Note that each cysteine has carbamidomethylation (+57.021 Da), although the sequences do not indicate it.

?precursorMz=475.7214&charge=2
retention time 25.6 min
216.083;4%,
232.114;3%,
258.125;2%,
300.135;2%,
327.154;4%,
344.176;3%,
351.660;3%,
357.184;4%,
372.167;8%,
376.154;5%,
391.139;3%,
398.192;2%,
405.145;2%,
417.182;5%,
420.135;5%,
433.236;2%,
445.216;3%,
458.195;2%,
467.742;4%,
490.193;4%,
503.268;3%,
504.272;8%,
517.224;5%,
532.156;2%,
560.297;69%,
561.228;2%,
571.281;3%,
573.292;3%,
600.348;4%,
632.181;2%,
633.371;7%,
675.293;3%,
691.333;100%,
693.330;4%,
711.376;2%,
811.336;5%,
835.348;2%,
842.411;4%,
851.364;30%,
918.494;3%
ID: VCMGAAWR (very strong)
PTMs: only the fixed ones
Theoretical neutral mass: 949.4262 Da
Bond coverage: 4 of 7
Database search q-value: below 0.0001
Protein match: Biotin synthase (bioB, A5FLT1)
Location: 98-105
Protein's organism: Flavobacterium johnsoniae
Precursor neutral mass: 949.428 Da
Fragment assignments: a2 (232.114); internal-AW (258.125); y2-17 (344.176); b3 (391.139); internal-CMGA (420.135); y4 (503.268); y5 (560.297); y6 (691.333); y7 (851.364)

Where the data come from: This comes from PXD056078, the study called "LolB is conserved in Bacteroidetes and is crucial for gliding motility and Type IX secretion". The analysed material came from Flavobacterium johnsoniae. Proteins were cut into peptides with trypsin. The instrument in this experiment was timsTOF Pro.